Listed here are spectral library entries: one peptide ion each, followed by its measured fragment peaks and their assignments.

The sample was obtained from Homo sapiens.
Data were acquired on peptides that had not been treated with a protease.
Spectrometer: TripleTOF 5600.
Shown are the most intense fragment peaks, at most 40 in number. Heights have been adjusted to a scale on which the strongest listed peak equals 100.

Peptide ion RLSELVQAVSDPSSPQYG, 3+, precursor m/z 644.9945
peak(897.5270, 100);
peak(698.4210, 86) "b6+";
peak(599.3590, 64);
peak(599.3440, 57) "b5+";
peak(226.1160, 56) "internal PQ";
peak(826.4590, 52);
peak(897.4960, 50);
peak(826.4900, 42) "b7+";
peak(136.0720, 42) "Imm-Y";
peak(464.2090, 41) "y4+";
peak(464.2220, 38);
peak(239.1010, 36) "y2+";
peak(486.2610, 36) "b4+";
peak(1198.6680, 35);
peak(897.5090, 35) "b8+";
peak(897.5510, 28);
peak(449.2590, 26) "b8++";
peak(869.5310, 26);
peak(735.3410, 25) "y7+";
peak(826.5060, 24);
peak(1198.6510, 23);
peak(735.3590, 22);
peak(869.5090, 22) "a8+";
peak(996.5840, 21) "b9+";
peak(1198.6370, 21) "b11+";
peak(996.6030, 19);
peak(670.4390, 17);
peak(670.4180, 16) "a6+";
peak(349.7110, 15) "b6++";
peak(698.4640, 14);
peak(1198.6219, 14);
peak(254.1110, 14);
peak(1469.7480, 13) "b14+";
peak(313.1480, 13) "internal SPQ";
peak(497.2380, 13) "internal PSSPQ";
peak(968.5790, 12) "a9+";
peak(447.1870, 12) "y4-NH3+";
peak(996.5610, 12);
peak(498.7940, 12) "b9++";
peak(201.1320, 12)
Confidence: 99%

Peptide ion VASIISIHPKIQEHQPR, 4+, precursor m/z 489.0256
peak(1132.6210, 100) "y9+";
peak(1783.0260, 94) "y15+";
peak(1582.8700, 64);
peak(1132.6490, 62);
peak(1582.8910, 54) "y13+";
peak(1582.9321, 51);
peak(1469.8220, 51);
peak(1469.7290, 41);
peak(1132.5990, 40);
peak(1269.6281, 37);
peak(1783.0350, 32);
peak(1465.0420, 32);
peak(110.0680, 32);
peak(1953.1180, 31) "precursor+";
peak(1854.0620, 27) "y16+";
peak(173.1260, 25);
peak(1953.0229, 24);
peak(1935.0880, 23);
peak(907.4750, 23) "y7+";
peak(566.8160, 23) "y9++";
peak(1582.8420, 22);
peak(1853.0200, 20);
peak(794.3890, 20) "y6+";
peak(1132.6899, 20);
peak(1696.0280, 19) "y14+";
peak(1132.5540, 18);
peak(171.1090, 18) "b2+";
peak(907.5050, 17);
peak(1132.6730, 17);
peak(1132.5820, 17);
peak(143.1160, 16) "a2+";
peak(907.4540, 16);
peak(595.3290, 16);
peak(401.2310, 16);
peak(129.1000, 15);
peak(1251.6689, 14) "y10-H2O+";
peak(1469.7950, 14) "y12+";
peak(1269.7111, 14) "y10+";
peak(1035.5790, 13) "y8+";
peak(110.0770, 13)
Confidence: 99%

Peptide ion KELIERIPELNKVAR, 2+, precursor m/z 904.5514
peak(1808.0990, 100) "precursor+";
peak(926.5470, 30) "y8+";
peak(896.0380, 16);
peak(926.5330, 14);
peak(926.5670, 12);
peak(896.0200, 12) "precursor-NH3++";
peak(926.5190, 12);
peak(1808.2260, 11);
peak(175.1150, 10) "y1+";
peak(129.1000, 9);
peak(1307.7830, 9) "a11+";
peak(926.5770, 8);
peak(1807.9600, 8);
peak(700.4540, 8) "y6+";
peak(1108.6420, 8) "b9+";
peak(1039.6250, 8) "y9+";
peak(1807.8950, 7);
peak(775.9690, 7) "y13++";
peak(769.4620, 7) "b6+";
peak(882.5320, 7) "b7+";
peak(896.0550, 7);
peak(1335.8030, 7) "b11+";
peak(240.1270, 7) "b2-H2O+";
peak(1039.6340, 7);
peak(926.5870, 7);
peak(1791.0480, 7);
peak(775.9830, 6);
peak(769.4740, 6);
peak(2077.1650, 6);
peak(1789.9910, 6);
peak(1108.6510, 6);
peak(775.9570, 5);
peak(769.4880, 5);
peak(865.5170, 5) "b7-NH3+";
peak(1195.7469, 5);
peak(1399.8790, 4);
peak(1195.7150, 4) "y10+";
peak(353.2130, 4) "b3-H2O+";
peak(1307.7581, 4) "y11-NH3+";
peak(1080.6420, 4) "a9+"
Confidence: 99%

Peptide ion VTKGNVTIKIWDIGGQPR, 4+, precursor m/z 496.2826
peak(514.2780, 100) "y5+";
peak(1355.7570, 50) "b12+";
peak(514.2570, 48);
peak(678.3890, 45) "b12++";
peak(272.1670, 19) "y2+";
peak(1981.2260, 19);
peak(129.1010, 17);
peak(1485.8680, 17);
peak(457.2480, 16) "y4+";
peak(255.1420, 16) "y2-NH3+";
peak(457.2590, 12);
peak(1981.0260, 11);
peak(627.3510, 11);
peak(1468.8760, 11) "b13+";
peak(627.3610, 9) "y6+";
peak(627.3710, 9);
peak(599.3560, 8) "b6+";
peak(1486.5950, 8);
peak(928.4600, 7) "y8+";
peak(813.4780, 7) "b8+";
peak(500.2780, 7) "b5+";
peak(400.2330, 7) "y3+";
peak(1155.6600, 7);
peak(1241.6270, 6);
peak(627.3820, 5);
peak(734.9300, 5) "b13++";
peak(543.2950, 5) "internal KIWD";
peak(678.8790, 5) "b12++ iso1";
peak(742.3950, 5) "y7+";
peak(678.9180, 5);
peak(514.2440, 5);
peak(571.3530, 5) "a6+";
peak(1041.5490, 4) "y9+";
peak(656.3760, 4);
peak(255.1600, 4);
peak(914.4100, 4);
peak(543.2830, 4);
peak(1282.7330, 4) "y11+";
peak(110.0680, 4);
peak(728.3580, 4)
Confidence: 99%

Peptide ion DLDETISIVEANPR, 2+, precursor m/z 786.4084
peak(885.4760, 100) "y8+";
peak(885.4910, 75);
peak(685.3730, 55);
peak(885.5100, 52);
peak(201.1190, 35) "a2+";
peak(229.1170, 31) "b2+";
peak(885.4490, 30);
peak(272.1680, 30) "y2+";
peak(328.1080, 25) "internal DET-H2O";
peak(998.5940, 25);
peak(685.3430, 24);
peak(344.1460, 23) "b3+";
peak(556.2280, 23) "b5-H2O+";
peak(457.2580, 23);
peak(998.5580, 23) "y9+";
peak(255.1450, 22) "y2-NH3+";
peak(798.4410, 21) "y7+";
peak(457.2470, 20) "y4+";
peak(1099.6040, 20) "y10+";
peak(685.3560, 19) "y6+";
peak(586.2870, 18);
peak(998.5730, 17);
peak(586.2980, 17) "y5+";
peak(1099.6600, 16);
peak(1099.5880, 15);
peak(685.3910, 15);
peak(1906.9821, 15);
peak(651.3020, 14);
peak(1099.6270, 13);
peak(129.1000, 13);
peak(998.5410, 13);
peak(574.2410, 12) "b5+";
peak(798.4690, 12);
peak(229.1090, 12);
peak(489.1500, 12);
peak(427.1760, 11);
peak(386.2100, 11) "y3+";
peak(346.1270, 11) "internal DET";
peak(560.3440, 10);
peak(441.2050, 10)
Confidence: 99%